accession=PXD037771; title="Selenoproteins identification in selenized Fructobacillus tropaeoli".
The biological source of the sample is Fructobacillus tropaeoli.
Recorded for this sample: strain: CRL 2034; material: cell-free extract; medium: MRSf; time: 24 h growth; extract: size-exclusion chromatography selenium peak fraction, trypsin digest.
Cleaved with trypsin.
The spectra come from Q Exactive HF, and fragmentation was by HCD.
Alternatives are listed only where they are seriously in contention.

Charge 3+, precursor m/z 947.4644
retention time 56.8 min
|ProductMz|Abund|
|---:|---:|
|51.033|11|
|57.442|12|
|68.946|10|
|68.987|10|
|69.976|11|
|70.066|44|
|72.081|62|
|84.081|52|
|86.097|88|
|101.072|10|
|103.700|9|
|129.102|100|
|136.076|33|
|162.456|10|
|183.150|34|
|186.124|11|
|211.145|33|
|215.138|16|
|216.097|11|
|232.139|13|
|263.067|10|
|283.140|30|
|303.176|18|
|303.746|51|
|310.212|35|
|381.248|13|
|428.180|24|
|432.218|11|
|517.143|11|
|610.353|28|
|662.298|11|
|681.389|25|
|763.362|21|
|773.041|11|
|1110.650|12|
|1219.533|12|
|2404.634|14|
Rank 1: DGKPIVAPSQDM[+15.9949]VIGNYYLTTEEAGR (0.90)
Calculated mass: 2839.3698 Da | Error: +0.5 ppm | Share of listed intensity explained: 63% | Cleavages seen: 5 of 25 | Taxon: Fructobacillus tropaeoli
Assigned peaks: 86.097 is immonium L/I; 72.081 is immonium V; 84.081 is immonium K-NH3; 70.066 is immonium P; 310.212 is int. PIV; 183.150 is int. PI-CO; 136.076 is immonium Y; 211.145 is int. PI; 283.140 is b(3)-H2O; 610.353 is b(6); 681.389 is b(7); 303.176 is y(3); 215.138 is int. LT; 381.248 is int. PIVA; 232.139 is y(2); 186.124 is int. GK; 216.097 is int. SQ; 432.218 is y(4); 263.067 is int. DM[+15.9949]; 101.072 is immonium Q